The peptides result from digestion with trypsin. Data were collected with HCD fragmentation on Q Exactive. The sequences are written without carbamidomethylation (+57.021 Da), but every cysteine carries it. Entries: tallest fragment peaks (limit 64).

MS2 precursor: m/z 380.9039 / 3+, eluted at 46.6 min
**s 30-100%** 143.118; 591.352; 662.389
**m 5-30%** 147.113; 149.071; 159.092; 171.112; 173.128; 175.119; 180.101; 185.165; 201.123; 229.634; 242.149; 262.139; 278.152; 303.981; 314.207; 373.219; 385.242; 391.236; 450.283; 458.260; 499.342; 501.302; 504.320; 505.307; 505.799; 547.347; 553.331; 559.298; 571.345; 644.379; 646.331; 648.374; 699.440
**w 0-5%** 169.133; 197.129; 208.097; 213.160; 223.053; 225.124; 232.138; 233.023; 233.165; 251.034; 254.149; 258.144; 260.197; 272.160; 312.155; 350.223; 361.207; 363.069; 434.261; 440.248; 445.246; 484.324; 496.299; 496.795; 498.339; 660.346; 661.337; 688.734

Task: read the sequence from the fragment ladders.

For the precursor at m/z 380.9039 in charge state 3+, the neutral mass is 1139.690 Da.

y series (read from the C-terminus; start 19.018, water plus a proton):
y1 147.113: +128.095 = K
y2 262.139: +115.026 = D
y3 361.207: +99.068 = V
y4 458.260: +97.053 = P
y5 571.345: +113.085 = L/I
y6 699.440: +128.095 = K
Whole peptide (MH+) minus the last y ion: 441.26 = an unresolved gap

So far the sequence reads <441.26>KLPVDK, with masses in place of the unread parts. Read L as L or I.

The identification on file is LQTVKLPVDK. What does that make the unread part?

The gap of 441.26 is LQTV, calculated 441.259.
Peptide mass: 1139.691 Da (calculated).

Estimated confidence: very strong
Peak identities:
m/z 147.11: y1
m/z 225.12: b2-NH3
m/z 229.63: y4^2+
m/z 242.15: b2
m/z 262.14: y2
m/z 350.22: y6^2+
m/z 361.21: y3
m/z 440.25: y4-H2O
m/z 450.28: y8^2+
m/z 458.26: y4
m/z 505.31: y9-H2O^2+
m/z 505.80: y9-NH3^2+
m/z 553.33: b5-NH3
m/z 571.35: y5
m/z 699.44: y6